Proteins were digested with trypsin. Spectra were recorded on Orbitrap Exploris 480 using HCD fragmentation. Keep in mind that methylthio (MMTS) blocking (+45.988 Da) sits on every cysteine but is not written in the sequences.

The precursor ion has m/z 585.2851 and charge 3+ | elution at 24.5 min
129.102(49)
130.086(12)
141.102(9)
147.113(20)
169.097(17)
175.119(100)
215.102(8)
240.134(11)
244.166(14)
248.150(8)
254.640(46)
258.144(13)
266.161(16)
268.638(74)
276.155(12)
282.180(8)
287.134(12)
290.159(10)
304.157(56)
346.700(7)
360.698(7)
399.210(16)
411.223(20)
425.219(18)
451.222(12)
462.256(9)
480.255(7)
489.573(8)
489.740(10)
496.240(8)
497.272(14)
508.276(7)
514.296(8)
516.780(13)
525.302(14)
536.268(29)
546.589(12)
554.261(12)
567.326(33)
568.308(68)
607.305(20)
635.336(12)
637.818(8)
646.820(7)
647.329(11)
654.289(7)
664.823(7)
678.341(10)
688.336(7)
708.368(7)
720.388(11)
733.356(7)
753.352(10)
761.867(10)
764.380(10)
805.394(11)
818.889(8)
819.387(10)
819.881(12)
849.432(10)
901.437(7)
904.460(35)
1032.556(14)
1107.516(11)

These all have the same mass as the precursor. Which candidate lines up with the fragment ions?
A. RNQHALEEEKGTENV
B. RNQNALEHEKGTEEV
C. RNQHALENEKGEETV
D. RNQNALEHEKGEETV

It's A: RNQHALEEEKGTENV.

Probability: 0.99
Peak annotations: 215.102 (y(2)-NH3) | 268.638 (b(4)++) | 304.157 (b(5)++) | 360.698 (b(6)++) | 399.210 (b(3)) | 425.219 (b(7)++) | 489.740 (b(8)++) | 508.276 (a(4)) | 536.268 (b(4)) | 554.261 (b(9)++) | 607.305 (b(5)) | 637.818 (b(11)-H2O++) | 646.820 (b(11)++) | 647.329 (y(6)) | 688.336 (b(12)-H2O++) | 720.388 (b(6)) | 753.352 (b(13)-NH3++) | 761.867 (b(13)++) | 818.889 (b(14)++) | 819.387 (b(14)++ 13C) | 849.432 (b(7)) | 1107.516 (b(9))